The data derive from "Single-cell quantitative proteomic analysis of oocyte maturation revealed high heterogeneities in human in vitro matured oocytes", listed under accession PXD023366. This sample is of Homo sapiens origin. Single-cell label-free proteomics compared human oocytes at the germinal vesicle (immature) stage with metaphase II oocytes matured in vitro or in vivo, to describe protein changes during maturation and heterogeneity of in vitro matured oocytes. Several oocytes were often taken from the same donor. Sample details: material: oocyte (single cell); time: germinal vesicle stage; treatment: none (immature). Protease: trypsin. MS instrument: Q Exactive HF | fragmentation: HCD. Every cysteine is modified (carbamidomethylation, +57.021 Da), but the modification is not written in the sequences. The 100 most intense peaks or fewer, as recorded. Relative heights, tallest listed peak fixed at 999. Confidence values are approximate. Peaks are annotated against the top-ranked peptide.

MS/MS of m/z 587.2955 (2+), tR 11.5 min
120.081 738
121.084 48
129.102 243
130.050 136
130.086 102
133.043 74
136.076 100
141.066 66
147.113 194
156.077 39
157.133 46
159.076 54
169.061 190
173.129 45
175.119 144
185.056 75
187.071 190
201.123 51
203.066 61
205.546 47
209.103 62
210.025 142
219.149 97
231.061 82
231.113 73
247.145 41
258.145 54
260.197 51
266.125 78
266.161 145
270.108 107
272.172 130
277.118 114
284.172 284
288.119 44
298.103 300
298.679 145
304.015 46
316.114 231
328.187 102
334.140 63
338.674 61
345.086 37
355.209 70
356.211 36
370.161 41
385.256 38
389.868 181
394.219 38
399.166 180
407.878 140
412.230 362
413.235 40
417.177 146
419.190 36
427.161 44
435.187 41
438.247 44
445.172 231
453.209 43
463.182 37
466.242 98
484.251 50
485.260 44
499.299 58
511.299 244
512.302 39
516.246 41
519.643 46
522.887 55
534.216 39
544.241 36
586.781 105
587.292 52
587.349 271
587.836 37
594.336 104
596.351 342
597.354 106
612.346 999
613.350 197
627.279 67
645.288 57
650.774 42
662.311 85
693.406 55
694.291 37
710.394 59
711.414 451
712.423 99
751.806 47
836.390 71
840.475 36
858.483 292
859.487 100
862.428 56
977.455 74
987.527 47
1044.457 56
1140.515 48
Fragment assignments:
imm. F	120.081
imm. F 13C	121.084
y(1)-H2O	129.102
y(1)-NH3	130.086
y(1)	147.113
a(2)	159.076
b(2)-H2O	169.061
int VT-CO	173.129
b(2)	187.071
int VT	201.123
int AH	209.103
int FV-CO	219.149
int FV	247.145
int TVG	258.145
int GAH	266.125
y(2)-H2O	266.161
int EF	277.118
y(2)	284.172
a(3)	288.119
b(3)-H2O	298.103
b(3)	316.114
int GEF	334.140
y(3)	355.209
y(3) 13C	356.211
y(4)-H2O	394.219
y(4)	412.230
y(4) 13C	413.235
a(4)	435.187
b(4)-H2O	445.172
b(4)	463.182
y(5)	511.299
y(5) 13C	512.302
b(5)-H2O	544.241
y(6)-H2O	594.336
y(6)	612.346
y(6) 13C	613.350
b(6)-H2O	645.288
y(7)-H2O	693.406
y(7)	711.414
y(7) 13C	712.423
y(8)-H2O	840.475
y(8)	858.483
y(8) 13C	859.487
y(9)	987.527
Proposed peptide: EGEFVTVGAHK
How sure: highly likely
Not ruled out: none close
Elemental formula: C52H80N14O17; Theoretical neutral mass: 1172.5826 Da; Precursor error: -5.2 ppm; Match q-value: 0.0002; Protein: Kinesin-like protein KIF13B (KIF13B, Q9NQT8); Position in protein: 1703-1713; Organism: Homo sapiens; Precursor neutral mass: 1172.576 Da; Residues whose order the peaks leave open: E1-G2